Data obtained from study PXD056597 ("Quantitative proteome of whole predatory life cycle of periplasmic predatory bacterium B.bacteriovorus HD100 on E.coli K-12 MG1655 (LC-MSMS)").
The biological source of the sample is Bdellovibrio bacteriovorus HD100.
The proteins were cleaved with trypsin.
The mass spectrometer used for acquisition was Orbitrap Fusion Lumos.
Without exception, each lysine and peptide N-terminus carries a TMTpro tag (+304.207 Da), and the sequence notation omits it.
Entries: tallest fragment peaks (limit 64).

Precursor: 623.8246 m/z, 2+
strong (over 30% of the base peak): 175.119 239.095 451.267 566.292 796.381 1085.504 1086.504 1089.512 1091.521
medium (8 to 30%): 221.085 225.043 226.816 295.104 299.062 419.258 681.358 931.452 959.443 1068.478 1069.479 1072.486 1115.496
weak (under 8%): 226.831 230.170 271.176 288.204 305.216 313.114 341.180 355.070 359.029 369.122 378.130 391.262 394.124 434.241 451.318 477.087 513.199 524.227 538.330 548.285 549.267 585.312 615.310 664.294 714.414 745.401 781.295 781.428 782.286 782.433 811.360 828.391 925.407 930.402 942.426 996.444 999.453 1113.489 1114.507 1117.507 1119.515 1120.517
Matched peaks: 175.119 [y1 +R] | 288.204 [y2 +I] | 451.267 [y3 +Y] | 566.292 [y4 +D] | 828.391 [y6 +FD] | 419.258 [b1 +N] | 681.358 [b3 +FD] | 796.381 [b4 +D] | 959.443 [b5 +Y] | 271.176 [y2-NH3] | 434.241 [y3-NH3] | 548.285 [y4-H2O] | 549.267 [y4-NH3] | 664.294 [y5-NH3] | 811.360 [y6-NH3] | 942.426 [b5-NH3] | 391.262 [a1] | 538.330 [a2] | 931.452 [a5] | 615.310 [precursor-NH3++] | 378.130 [int FDD] | 394.124 [int DDY] | 305.216 [cleaved tag]
Top hit: NFDDYIR (probable, 95%)
Calculated monoisotopic mass: 1245.6314 Da; Share of listed intensity explained: 41%; Cleavages seen: 5 of 6; Source protein: Uncharacterized protein (Bd0641, Q6MQ44); Neutral mass: 1245.635 Da